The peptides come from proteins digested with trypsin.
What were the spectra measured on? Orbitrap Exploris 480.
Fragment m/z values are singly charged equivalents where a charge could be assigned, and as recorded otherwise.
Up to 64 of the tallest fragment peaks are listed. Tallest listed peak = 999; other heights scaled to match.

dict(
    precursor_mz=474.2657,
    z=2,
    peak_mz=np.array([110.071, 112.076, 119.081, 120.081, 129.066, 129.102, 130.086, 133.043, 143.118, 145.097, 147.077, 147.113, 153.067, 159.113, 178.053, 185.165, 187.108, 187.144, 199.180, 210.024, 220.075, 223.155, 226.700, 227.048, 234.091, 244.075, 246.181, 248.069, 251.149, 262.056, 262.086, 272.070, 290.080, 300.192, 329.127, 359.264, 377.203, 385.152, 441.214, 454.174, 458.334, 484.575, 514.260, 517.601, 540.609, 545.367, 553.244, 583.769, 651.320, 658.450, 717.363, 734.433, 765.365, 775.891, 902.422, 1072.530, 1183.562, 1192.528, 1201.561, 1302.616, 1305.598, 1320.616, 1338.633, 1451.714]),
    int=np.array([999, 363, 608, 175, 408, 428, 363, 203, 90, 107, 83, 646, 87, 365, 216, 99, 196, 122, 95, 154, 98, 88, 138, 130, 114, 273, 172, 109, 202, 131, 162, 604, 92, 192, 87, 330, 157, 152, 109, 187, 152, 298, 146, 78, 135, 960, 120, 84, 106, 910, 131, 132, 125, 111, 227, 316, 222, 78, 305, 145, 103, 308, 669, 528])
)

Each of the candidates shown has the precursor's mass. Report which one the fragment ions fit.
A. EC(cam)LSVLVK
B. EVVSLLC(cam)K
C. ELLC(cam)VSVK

Chosen: A (EC(cam)LSVLVK). Matched fragment ions of the b and y series: 7 for A, 1 for B and 2 for C.

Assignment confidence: 99%
Identified fragments:
y_1 147.113
y_2 246.181
y_3 359.264
y_4 458.334
y_5 545.367
y_6 658.450
b_2 290.080
y_1-H2O 129.102
y_1-NH3 130.086
b_2-H2O 272.070
b_3-H2O 385.152
a_2 262.086
int LSV 300.192
imm C(cam) 133.043